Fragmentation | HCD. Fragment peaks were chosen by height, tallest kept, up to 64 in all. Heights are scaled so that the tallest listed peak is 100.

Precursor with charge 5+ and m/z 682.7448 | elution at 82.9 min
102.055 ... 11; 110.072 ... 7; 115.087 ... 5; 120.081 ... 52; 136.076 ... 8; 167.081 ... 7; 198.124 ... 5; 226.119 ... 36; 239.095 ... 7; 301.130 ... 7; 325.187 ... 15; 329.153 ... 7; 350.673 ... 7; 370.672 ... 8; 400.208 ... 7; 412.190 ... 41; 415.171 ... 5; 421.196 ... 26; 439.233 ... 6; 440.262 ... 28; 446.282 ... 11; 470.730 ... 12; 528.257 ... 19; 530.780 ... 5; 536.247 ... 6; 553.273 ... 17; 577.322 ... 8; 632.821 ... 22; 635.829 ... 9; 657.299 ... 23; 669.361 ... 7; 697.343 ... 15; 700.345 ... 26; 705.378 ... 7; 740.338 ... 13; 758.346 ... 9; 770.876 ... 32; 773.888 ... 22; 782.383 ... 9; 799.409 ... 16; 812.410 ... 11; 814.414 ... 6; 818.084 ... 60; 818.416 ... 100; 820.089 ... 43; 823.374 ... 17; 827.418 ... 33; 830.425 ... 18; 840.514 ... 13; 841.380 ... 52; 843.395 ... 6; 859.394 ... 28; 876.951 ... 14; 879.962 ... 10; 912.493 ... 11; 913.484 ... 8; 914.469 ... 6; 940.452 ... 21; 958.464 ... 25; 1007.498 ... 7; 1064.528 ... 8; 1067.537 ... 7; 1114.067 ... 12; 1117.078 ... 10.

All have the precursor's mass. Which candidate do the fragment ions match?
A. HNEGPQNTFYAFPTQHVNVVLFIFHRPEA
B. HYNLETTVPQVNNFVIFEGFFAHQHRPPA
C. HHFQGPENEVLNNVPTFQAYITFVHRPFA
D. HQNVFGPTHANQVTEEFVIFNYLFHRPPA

B: HYNLETTVPQVNNFVIFEGFFAHQHRPPA.

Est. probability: 99%
Fragment ions: 440.262 is y4+; 577.322 is y5+; 705.378 is y6+; 530.780 is y9++; 632.821 is y11++; 697.343 is y12++; 770.876 is y13++; 827.418 is y14++; 876.951 is y15++; 1064.528 is y18++; 1114.067 is y19++; 818.084 is y21+++; 301.130 is b2+; 415.171 is b3+; 528.257 is b4+; 657.299 is b5+; 329.153 is b5++; 758.346 is b6+; 859.394 is b7+; 958.464 is b8+; 818.416 is y14-H2O++; 740.338 is b6-H2O+; 370.672 is b6-H2O++; 841.380 is b7-H2O+; 421.196 is b7-H2O++; 940.452 is b8-H2O+; 470.730 is b8-H2O++; 198.124 is PQ-CO internal; 226.119 is PQ internal; 325.187 is VPQ internal; 439.233 is PQVN internal; 553.273 is PQVNN internal; 700.345 is PQVNNF internal; 102.055 is immonium E; 110.072 is immonium H; 120.081 is immonium F; 136.076 is immonium Y